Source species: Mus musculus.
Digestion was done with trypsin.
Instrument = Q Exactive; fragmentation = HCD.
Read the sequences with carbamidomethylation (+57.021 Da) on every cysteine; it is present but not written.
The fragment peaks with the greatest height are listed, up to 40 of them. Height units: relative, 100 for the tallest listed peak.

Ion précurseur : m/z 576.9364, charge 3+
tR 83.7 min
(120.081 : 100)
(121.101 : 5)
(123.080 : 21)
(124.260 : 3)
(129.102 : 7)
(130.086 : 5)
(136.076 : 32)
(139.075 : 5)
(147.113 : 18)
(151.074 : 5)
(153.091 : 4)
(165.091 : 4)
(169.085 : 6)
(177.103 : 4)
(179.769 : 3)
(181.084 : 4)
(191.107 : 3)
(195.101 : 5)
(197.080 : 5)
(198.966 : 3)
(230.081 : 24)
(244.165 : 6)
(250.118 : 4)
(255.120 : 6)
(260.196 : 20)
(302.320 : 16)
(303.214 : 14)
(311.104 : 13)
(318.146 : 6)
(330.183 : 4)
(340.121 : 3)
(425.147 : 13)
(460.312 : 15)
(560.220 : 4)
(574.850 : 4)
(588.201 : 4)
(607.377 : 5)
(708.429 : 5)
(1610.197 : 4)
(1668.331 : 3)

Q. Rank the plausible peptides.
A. YM[Oxidation]NYDGFNTFSILK [99%]

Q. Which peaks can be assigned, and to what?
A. 120.08 is immonium F | 129.10 is y1-H2O+ | 130.09 is y1-NH3+ | 136.08 is immonium Y | 147.11 is y1+ | 260.20 is y2+ | 311.10 is b2+ | 425.15 is b3+ | 460.31 is y4+ | 588.20 is b4+ | 607.38 is y5+ | 708.43 is y6+

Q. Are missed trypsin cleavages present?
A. No site was missed.

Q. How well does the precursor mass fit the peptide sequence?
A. That is an error of +0.5 ppm, since the calculated m/z is 576.9361.

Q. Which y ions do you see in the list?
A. y1, y2, y4, y5 and y6.

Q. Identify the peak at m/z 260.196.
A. The peak at m/z 260.196 belongs to y2+, i.e. the last 2 residues (LK), charge 1+.